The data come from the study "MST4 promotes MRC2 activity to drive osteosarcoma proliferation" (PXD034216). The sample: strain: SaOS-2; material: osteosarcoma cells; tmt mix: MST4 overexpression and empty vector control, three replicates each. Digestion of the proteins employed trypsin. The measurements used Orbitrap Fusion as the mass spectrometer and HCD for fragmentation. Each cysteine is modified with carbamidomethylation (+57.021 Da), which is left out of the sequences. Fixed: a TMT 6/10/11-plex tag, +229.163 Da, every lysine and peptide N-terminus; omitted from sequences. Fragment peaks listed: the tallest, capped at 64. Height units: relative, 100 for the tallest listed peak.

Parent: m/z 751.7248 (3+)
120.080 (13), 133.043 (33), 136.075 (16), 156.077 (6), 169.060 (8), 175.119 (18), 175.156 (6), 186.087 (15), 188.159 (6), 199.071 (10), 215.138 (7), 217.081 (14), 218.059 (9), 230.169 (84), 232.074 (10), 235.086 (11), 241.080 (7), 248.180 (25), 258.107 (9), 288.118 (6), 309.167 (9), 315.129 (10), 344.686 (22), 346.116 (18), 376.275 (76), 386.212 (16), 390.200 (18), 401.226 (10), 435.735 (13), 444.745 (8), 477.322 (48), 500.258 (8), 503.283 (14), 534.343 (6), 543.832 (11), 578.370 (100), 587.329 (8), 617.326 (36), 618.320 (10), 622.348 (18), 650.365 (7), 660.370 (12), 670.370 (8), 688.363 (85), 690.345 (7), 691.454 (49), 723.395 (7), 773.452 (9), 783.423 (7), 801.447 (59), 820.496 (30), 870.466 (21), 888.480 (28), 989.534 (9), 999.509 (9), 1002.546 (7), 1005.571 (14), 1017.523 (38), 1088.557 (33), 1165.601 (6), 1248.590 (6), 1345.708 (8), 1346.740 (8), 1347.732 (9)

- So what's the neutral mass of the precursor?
  Neutral mass = 3 × (m/z − 1.00728) = 2252.153 Da.

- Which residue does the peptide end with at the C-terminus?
  That is lysine (K).

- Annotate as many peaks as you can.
  376.275 [y1 +K]; 477.322 [y2 +T]; 578.370 [y3 +T]; 691.454 [y4 +I]; 820.496 [y5 +E]; 1005.571 [y7 +GQ]; 1165.601 [y8 +C]; 390.200 [b1 +C]; 503.283 [b2 +I]; 617.326 [b3 +N]; 688.363 [b4 +A]; 801.447 [b5 +L]; 888.480 [b6 +S]; 1017.523 [b7 +E]; 1088.557 [b8 +A]; 1248.590 [b9 +C]; 870.466 [b6-H2O]; 999.509 [b7-H2O]; 660.370 [a4]; 773.452 [a5]; 186.087 [internal-NA]; 199.071 [internal-SE-H2O]; 215.138 [internal-IT]; 217.081 [internal-SE]; 218.059 [internal-CG]; 232.074 [internal-AC]; 258.107 [internal-QE]; 288.118 [internal-SEA]; 315.129 [internal-GQE]; 346.116 [internal-CGQ]; 133.043 [Imm-C(cam)]; 230.169 [cleaved tag]

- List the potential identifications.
  CINALSEACGQEITTK, probability 99%

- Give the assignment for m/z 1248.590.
  What appears at m/z 1248.590 is b9, namely the first 9 residues (CINALSEAC), charge 1+.

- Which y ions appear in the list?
  y1, y2, y3, y4, y5, y7 and y8.